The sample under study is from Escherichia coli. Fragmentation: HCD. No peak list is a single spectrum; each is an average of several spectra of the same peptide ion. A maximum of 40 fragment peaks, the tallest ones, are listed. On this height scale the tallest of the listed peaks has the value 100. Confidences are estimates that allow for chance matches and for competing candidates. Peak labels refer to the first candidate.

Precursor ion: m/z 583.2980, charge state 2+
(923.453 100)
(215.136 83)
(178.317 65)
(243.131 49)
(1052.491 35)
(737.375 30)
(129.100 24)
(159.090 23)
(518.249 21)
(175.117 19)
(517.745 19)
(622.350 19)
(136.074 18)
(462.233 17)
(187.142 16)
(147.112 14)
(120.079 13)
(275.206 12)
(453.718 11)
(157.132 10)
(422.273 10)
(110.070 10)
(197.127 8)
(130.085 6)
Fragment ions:
| m/z | ion |
|---|---|
| 147.112 | y1 +K |
| 275.206 | y2 +K |
| 422.273 | y3 +F |
| 622.350 | y5 +EA |
| 737.375 | y6 +D |
| 923.453 | y7 +W |
| 462.233 | y7(2+) |
| 1052.491 | y8 +E |
| 243.131 | b2 +IE |
| 129.100 | y1-18 |
| 130.085 | y1-17 |
| 453.718 | y7-17(2+) |
| 517.745 | y8-18(2+) |
| 215.136 | a2 |
| 120.079 | imm(F) |
| 159.090 | imm(W) |
| 518.249 | y8-18(2+) M+1 |
Possible peptides:
1. IEWDEAFKK [0.99]
PTMs: none; Bond coverage: 7 of 8; Taxon: Escherichia coli